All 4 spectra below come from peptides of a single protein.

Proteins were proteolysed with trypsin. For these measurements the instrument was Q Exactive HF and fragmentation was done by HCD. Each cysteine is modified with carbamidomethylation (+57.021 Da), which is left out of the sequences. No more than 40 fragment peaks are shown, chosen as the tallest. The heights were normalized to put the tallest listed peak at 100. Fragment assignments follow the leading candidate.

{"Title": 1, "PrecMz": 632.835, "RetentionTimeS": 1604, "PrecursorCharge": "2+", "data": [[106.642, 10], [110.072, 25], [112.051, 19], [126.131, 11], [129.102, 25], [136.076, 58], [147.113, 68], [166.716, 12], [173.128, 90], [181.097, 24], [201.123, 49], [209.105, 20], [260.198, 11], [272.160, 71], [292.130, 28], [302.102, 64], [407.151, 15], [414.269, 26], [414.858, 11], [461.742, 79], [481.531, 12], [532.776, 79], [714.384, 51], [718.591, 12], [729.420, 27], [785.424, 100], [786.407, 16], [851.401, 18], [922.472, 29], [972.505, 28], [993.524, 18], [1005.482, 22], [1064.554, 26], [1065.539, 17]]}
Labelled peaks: 147.11 = y1 +K; 260.20 = y2 +I; 414.27 = y4 +PG; 714.38 = y7 +EGN; 785.42 = y8 +A; 922.47 = y9 +H; 461.74 = y9²⁺; 993.52 = y10 +A; 1064.55 = y11 +A; 532.78 = y11²⁺; 201.12 = b2 +TV; 272.16 = b3 +A; 851.40 = b9; 1005.48 = b11 +PG; 129.10 = y1-H2O; 173.13 = a2; 209.11 = internal AH; 110.07 = imm. H
Leading candidate: TVAAHAEGNPGIK 99%

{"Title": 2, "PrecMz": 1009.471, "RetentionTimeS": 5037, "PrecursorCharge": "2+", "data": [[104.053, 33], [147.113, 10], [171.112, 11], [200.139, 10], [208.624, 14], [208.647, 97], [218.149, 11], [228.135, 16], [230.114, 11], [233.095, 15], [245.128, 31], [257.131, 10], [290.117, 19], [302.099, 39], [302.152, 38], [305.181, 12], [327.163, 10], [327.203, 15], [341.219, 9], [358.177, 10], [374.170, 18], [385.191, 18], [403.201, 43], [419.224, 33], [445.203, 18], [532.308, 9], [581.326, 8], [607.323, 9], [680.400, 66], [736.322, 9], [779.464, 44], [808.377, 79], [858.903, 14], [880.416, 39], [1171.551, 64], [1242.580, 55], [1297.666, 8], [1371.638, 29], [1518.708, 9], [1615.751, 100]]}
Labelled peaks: 147.11 = y1 +K; 218.15 = y2 +A; 305.18 = y3 +S; 419.22 = y4 +N; 532.31 = y5 +I; 880.42 = y8 +CST; 1171.55 = y10 +YQ; 1242.58 = y11 +A; 1371.64 = y12 +E; 1518.71 = y13 +F; 1615.75 = y14 +P; 808.38 = y14²⁺; 858.90 = y15²⁺ +T; 171.11 = b2 +LG; 302.15 = b3 +M; 403.20 = b4 +T; 200.14 = y2-H2O; 385.19 = b4-H2O; 228.14 = internal IN; 233.10 = internal MT; 245.13 = internal PF; 290.12 = internal GMT; 374.17 = internal PFE; 104.05 = imm. M
Leading candidate: LGMTPFEAYQCSTINSAK 99%

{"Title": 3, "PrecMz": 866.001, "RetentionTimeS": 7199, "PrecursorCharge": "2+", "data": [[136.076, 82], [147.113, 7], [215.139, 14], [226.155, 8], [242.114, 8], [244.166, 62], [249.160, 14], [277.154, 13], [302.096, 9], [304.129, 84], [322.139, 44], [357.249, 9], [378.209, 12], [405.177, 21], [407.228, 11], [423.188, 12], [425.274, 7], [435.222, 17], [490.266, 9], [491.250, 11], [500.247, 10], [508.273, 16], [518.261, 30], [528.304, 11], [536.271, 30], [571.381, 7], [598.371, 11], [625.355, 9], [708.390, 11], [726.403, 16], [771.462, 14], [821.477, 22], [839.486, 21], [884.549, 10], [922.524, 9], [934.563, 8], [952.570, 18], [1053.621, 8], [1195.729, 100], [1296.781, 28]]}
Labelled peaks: 147.11 = y1 +K; 244.17 = y2 +P; 357.25 = y3 +I; 571.38 = y5 +TL; 771.46 = y7 +AE; 884.55 = y8 +L; 1195.73 = y11 +PTL; 598.37 = y11²⁺; 1296.78 = y12 +T; 322.14 = b3 +GTY; 435.22 = b4 +L; 536.27 = b5 +T; 226.16 = y2-H2O; 304.13 = b3-H2O; 518.26 = b5-H2O; 407.23 = a4; 508.27 = a5; 215.14 = internal LT; 249.16 = internal YL-CO; 277.15 = internal YL; 425.27 = internal PTLL; 625.36 = internal PTLLAE; 136.08 = imm. Y
Leading candidate: GTYLTPTLLAETLIPK 99%

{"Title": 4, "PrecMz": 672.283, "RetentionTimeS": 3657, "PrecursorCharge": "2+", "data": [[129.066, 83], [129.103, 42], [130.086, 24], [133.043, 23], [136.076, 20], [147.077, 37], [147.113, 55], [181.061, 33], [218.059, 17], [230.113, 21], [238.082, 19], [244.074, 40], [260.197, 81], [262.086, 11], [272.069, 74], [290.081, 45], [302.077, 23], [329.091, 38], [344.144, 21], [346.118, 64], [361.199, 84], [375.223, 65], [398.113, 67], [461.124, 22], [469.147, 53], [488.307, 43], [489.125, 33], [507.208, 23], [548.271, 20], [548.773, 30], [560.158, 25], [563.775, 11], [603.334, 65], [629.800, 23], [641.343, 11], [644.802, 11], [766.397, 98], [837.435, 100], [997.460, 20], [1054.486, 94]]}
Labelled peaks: 147.11 = y1 +K; 260.20 = y2 +I; 375.22 = y3 +D; 488.31 = y4 +I; 603.33 = y5 +D; 766.40 = y6 +Y; 837.44 = y7 +A; 997.46 = y8 +C; 1054.49 = y9 +G; 290.08 = b2 +EC; 129.10 = y1-H2O; 130.09 = y1-NH3; 272.07 = b2-H2O; 329.09 = b3-H2O; 489.13 = b4-H2O; 560.16 = b5-H2O; 262.09 = a2; 218.06 = internal CG; 344.14 = internal DID; 507.21 = internal YDID; 133.04 = imm. C(cam); 136.08 = imm. Y
Leading candidate: ECGCAYDIDIK 99%

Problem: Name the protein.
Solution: Amidohydrolase (BSQ49_05870, A0A3S6QP13, Liquorilactobacillus hordei).

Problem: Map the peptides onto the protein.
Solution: ECGCAYDIDIK (106-116), TVAAHAEGNPGIK (214-226), GTYLTPTLLAETLIPK (254-269), LGMTPFEAYQCSTINSAK (330-347).

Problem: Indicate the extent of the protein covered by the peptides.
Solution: 58 of its 395 residues (15%).